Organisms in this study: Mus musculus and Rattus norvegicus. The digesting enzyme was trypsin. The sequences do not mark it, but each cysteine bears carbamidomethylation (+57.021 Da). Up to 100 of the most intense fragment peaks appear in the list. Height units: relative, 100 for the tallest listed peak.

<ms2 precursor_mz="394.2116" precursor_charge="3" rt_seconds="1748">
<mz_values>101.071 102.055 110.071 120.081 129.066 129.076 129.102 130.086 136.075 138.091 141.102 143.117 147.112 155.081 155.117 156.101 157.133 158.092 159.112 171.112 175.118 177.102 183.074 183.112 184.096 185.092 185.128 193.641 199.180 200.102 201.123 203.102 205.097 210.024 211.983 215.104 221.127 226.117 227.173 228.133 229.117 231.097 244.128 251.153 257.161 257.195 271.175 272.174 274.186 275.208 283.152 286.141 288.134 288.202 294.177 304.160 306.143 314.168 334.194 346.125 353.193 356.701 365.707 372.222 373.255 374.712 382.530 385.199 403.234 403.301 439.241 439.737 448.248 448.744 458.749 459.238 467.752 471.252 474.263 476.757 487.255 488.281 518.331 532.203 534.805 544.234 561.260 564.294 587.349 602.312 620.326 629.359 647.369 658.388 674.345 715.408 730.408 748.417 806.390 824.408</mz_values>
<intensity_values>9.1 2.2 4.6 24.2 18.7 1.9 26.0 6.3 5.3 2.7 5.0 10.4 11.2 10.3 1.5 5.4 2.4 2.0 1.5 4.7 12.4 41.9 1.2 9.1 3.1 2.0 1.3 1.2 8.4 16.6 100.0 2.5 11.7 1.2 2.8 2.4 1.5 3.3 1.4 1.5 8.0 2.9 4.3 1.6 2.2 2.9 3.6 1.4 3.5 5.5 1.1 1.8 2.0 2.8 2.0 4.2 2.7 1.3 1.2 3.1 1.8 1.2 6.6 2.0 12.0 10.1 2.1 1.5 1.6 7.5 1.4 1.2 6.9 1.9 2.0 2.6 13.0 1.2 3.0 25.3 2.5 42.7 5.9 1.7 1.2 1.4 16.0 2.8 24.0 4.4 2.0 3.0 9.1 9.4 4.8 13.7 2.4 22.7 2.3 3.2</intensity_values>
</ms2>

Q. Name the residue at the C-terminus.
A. Lysine, symbol K.

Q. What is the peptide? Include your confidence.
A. {"DLGFTEDKKK": 0.99}

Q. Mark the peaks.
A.
y1 +K: 147.11
y2 +K: 275.21
y3 +K: 403.30
y4 +D: 518.33
y5 +E: 647.37
y6 +T: 748.42
y6++: 374.71
y7++ +F: 448.25
y8++ +G: 476.76
b2 +DL: 229.12
b3 +G: 286.14
y1-H2O: 129.10
y1-NH3: 130.09
y2-H2O: 257.20
y3-NH3++: 193.64
y4-NH3++: 251.15
y5-H2O: 629.36
y6-H2O: 730.41
y6-H2O++: 365.71
y7-H2O++: 439.24
y7-NH3++: 439.74
y8-H2O++: 467.75
a2: 201.12
GFT-H2O internal: 288.13
GFT internal: 306.14
TED internal: 346.13
DKK internal: 372.22
immonium E: 102.06
immonium F: 120.08
y7++ iso1: 448.74

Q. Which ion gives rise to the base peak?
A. Ion: a2. m/z: 201.123. Corresponds to the first 2 residues (DL), charge 1+, minus CO.